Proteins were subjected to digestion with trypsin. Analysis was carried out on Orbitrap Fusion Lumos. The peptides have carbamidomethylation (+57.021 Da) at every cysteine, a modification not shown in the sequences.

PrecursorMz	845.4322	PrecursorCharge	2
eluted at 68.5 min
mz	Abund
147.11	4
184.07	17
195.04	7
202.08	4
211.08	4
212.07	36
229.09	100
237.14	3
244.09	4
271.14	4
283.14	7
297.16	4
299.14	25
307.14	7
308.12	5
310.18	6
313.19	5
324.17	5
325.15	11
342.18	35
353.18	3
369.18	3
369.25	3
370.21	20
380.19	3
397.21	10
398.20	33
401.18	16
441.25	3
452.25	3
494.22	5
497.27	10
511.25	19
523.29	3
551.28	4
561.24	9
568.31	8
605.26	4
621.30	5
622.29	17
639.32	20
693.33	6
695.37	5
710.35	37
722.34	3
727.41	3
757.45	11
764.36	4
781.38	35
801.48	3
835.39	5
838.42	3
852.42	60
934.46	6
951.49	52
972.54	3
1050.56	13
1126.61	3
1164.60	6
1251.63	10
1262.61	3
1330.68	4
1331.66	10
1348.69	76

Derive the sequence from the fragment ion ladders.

Precursor m/z 845.4322, charge 2+, neutral mass 1688.850 Da.

y series, read from the C-terminus, starting from water plus a proton (19.018):
y1 147.11: +128.09 = K
y2 310.18: +163.07 = Y
y3 397.21: +87.03 = S
y4 511.25: +114.04 = N
y6 710.35: +199.10 = a mass that would fit A + Q
y7 781.38: +71.03 = A
y8 852.42: +71.04 = A
y9 951.49: +99.07 = V
y10 1050.56: +99.07 = V
y11 1164.60: +114.04 = N
y12 1251.63: +87.03 = S
y13 1348.69: +97.06 = P
End of the y ladder to MH+: 341.17 = residues not identified by this step

b series (read from the N-terminus; start 1.007, a proton):
b2 229.09: +228.08 = a mass that would fit M + P, or N + N
b3 342.18: +113.09 = L/I

Together the steps give (228.08 Da)LPSNVVAA(199.10 Da)NSYK, with each open stretch written as its mass. Read L as L or I.

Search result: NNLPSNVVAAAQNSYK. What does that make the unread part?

Gap 228.08 -> NN (228.086)
Gap 199.10 -> AQ (199.096)
Total: 1688.848 Da calculated, 1688.850 Da from the precursor.

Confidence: 0.99
Matched peaks: 147.11: y1+ | 184.07: internal SN-H2O | 202.08: internal SN | 211.08: b2-H2O+ | 212.07: b2-NH3+ | 229.09: b2+ | 271.14: internal AAQ | 299.14: internal PSN | 310.18: y2+ | 313.19: internal NVV | 324.17: b3-H2O+ | 325.15: b3-NH3+ | 342.18: b3+ | 397.21: y3+ | 398.20: internal PSNV | 401.18: internal AQNS | 494.22: y4-NH3+ | 497.27: internal PSNVV | 511.25: y4+ | 568.31: internal PSNVVA | 621.30: y5-H2O+ | 622.29: b6-H2O+ | 710.35: y6+ | 722.34: b7-NH3+ | 764.36: y7-NH3+ | 781.38: y7+ | 835.39: y8-NH3+ | 852.42: y8+ | 934.46: y9-NH3+ | 951.49: y9+ | 1050.56: y10+ | 1164.60: y11+ | 1251.63: y12+ | 1330.68: y13-H2O+ | 1331.66: y13-NH3+ | 1348.69: y13+